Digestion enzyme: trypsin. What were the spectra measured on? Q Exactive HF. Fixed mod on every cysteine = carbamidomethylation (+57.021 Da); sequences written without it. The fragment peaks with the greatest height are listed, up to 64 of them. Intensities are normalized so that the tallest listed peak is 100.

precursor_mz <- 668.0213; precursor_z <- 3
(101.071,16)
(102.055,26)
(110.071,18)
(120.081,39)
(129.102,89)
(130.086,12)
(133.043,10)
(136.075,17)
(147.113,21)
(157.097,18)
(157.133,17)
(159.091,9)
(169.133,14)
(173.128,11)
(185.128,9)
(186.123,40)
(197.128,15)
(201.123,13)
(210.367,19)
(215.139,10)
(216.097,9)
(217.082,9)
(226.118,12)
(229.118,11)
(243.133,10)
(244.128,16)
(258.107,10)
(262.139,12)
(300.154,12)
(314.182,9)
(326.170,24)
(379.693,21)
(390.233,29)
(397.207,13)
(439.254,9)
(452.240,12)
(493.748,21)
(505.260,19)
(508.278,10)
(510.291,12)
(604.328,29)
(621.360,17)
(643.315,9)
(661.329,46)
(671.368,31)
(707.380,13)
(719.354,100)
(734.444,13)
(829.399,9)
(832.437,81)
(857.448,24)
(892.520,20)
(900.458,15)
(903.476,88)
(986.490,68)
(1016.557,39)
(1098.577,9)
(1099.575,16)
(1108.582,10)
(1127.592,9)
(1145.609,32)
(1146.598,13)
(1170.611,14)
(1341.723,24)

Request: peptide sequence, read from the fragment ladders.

A precursor at m/z 668.0213 with charge 3+ means a neutral mass of 2001.042 Da.

y ladder (C-terminus first), start = water + proton (19.018):
y1 147.113: +128.095 = K
y2 262.139: +115.026 = D
y3 390.233: +128.094 = K
y4 505.260: +115.027 = D
y5 604.328: +99.068 = V
y6 719.354: +115.026 = D
y7 832.437: +113.083 = L/I
y8 903.476: +71.039 = A
y9 1016.557: +113.081 = L/I
y10 1145.609: +129.052 = E
y12 1341.723: +196.114 = possibly P + V
From the end of the y ladder to the whole peptide (MH+): 660.33 = an unassigned stretch

b series read N-terminus first; origin at a proton (1.007):
b2 186.123: +185.116 = possibly G + K
b3 314.182: +128.059 = Q
b 661.329: +347.147 = an unassigned stretch
b 857.448: +196.119 = possibly P + V
b 986.490: +129.042 = E
b 1099.575: +113.085 = L/I
b 1170.611: +71.036 = A

That gives <gap 185.116>Q<gap 347.147><gap 196.119>ELALDVDKDK; these steps do not settle the rest. Read L as L or I.

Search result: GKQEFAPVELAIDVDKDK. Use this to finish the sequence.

GK weighs 185.116, for the gap of 185.116.
EFA weighs 347.148, for the gap of 347.147.
PV weighs 196.121, for the gap of 196.119.
The whole peptide comes to 2001.042 Da, against 2001.042 measured.

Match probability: 99%
Explained peaks:
immonium Q 101.07
immonium E 102.06
immonium F 120.08
y1-H2O 129.10
y1-NH3 130.09
y1 147.11
internal-LA-CO 157.13
internal-PV-CO 169.13
internal-LA 185.13
b2 186.12
internal-PV 197.13
internal-VE-CO 201.12
internal-EL-CO 215.14
internal-VE 229.12
internal-EL 243.13
y2-H2O 244.13
internal-QE 258.11
y2 262.14
internal-AID 300.15
b3 314.18
internal-PVE 326.17
b7 2+ 379.69
y3 390.23
internal-APVE 397.21
internal-PVEL 439.25
y8 2+ 452.24
b9 2+ 493.75
y4 505.26
internal-PVELA 510.29
y5 604.33
b6-H2O 643.32
b6 661.33
y12 2+ 671.37
y6 719.35
y7 832.44
b8 857.45
y16-NH3 2+ 900.46
y8 903.48
b9 986.49
y9 1016.56
b10 1099.58
y10-H2O 1127.59
y10 1145.61
b11 1170.61
y12 1341.72